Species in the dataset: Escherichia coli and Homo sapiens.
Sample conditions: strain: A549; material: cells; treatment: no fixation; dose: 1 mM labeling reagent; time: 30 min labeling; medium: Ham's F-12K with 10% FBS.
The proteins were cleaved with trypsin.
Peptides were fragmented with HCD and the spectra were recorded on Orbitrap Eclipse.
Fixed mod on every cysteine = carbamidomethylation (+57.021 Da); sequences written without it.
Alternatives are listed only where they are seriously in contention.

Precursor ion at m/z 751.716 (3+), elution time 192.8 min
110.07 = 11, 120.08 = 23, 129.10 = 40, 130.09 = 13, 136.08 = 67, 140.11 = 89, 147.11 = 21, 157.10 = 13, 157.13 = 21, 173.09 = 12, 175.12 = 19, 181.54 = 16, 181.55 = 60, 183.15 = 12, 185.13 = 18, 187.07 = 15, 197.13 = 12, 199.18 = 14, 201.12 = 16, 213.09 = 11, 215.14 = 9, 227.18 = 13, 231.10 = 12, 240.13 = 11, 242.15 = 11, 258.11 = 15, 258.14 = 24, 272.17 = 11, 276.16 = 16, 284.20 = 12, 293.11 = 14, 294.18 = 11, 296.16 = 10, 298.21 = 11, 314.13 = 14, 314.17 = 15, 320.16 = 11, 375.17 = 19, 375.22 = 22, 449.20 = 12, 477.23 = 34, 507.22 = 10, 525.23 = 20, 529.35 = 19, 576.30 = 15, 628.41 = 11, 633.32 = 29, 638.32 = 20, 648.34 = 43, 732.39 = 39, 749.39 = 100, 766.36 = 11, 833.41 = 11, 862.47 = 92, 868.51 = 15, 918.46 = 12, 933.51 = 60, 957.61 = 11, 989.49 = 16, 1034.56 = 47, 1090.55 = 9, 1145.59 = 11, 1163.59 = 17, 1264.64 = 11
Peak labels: 147.11 (y_1), 276.16 (y_2), 375.22 (y_3), 648.34 (y_5), 749.39 (y_6), 862.47 (y_7), 933.51 (y_8), 1034.56 (y_9), 1163.59 (y_10), 1264.64 (y_11), 157.10 (b_2), 320.16 (b_3), 449.20 (b_4), 633.32 (b_5), 732.39 (b_6), 918.46 (b_8), 989.49 (b_9), 1090.55 (b_10), 130.09 (y_1-NH3), 258.14 (y_2-H2O), 1145.59 (y_10-H2O), 129.10 (a_2), 157.13 (int(AL-CO)), 173.09 (int(AT)), 185.13 (int(AL)), 187.07 (int(GE)), 197.13 (int(LT-H2O)), 213.09 (int(TE-H2O)), 215.14 (int(LT)), 231.10 (int(TE)), 258.11 (int(GEA)), 284.20 (int(K(+56.03)V)), 293.11 (int(YE)), 296.16 (int(EK(+56.03)-H2O)), 314.17 (int(EK(+56.03))), 375.17 (int(LTC)), 477.23 (int(YEK(+56.03))), 576.30 (int(VYEK(+56.03))), 136.08 (Y immonium)
Rank 1: GVYEK(+56.03)VGEATETALTCLVEK
Confidence: fairly confident, 90%
Also possible: none close
Theoretical neutral mass: 2252.1246 Da | Matched intensity: 67% | Bonds covered: 16 of 19 | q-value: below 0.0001 | Order not fixed by the main ion series: G1-V2, G7-E8, C16-L17